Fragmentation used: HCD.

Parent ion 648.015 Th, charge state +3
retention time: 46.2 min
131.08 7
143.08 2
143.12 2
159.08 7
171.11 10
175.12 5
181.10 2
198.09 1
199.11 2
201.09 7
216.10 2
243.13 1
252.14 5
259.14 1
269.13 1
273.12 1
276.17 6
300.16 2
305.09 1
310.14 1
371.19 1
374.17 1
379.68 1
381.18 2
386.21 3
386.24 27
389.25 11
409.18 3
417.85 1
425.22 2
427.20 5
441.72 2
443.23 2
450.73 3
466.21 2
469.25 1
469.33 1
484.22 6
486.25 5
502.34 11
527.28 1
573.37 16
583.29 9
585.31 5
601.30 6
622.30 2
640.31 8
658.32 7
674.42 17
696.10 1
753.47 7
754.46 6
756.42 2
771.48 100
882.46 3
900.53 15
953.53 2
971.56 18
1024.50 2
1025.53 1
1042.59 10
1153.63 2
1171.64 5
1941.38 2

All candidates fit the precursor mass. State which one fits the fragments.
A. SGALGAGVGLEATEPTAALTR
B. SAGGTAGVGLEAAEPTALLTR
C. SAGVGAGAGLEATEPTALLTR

B - SAGGTAGVGLEAAEPTALLTR. A count of matched b and y ions gives 5 for A, 18 for B and 12 for C.

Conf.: very high
Fragment annotation: 131.08 (a2), 143.08 (int. AA), 143.12 (int. GL-CO), 159.08 (b2), 171.11 (int. GL), 175.12 (y1), 181.10 (int. PT-H2O), 198.09 (b3-H2O), 199.11 (int. PT), 201.09 (int. EA), 216.10 (b3), 243.13 (int. LE), 259.14 (y2-NH3), 273.12 (b4), 276.17 (y2), 300.16 (int. GLE), 371.19 (int. GLEA), 374.17 (b5), 386.24 (y7++), 389.25 (y3), 427.20 (b6-H2O), 484.22 (b7-H2O), 502.34 (y4), 573.37 (y5), 583.29 (b8-H2O), 601.30 (b8), 640.31 (b9-H2O), 658.32 (b9), 674.42 (y6), 753.47 (y7-H2O), 771.48 (y7), 900.53 (y8), 971.56 (y9), 1024.50 (b13-H2O), 1042.59 (y10), 1153.63 (y11-H2O), 1171.64 (y11)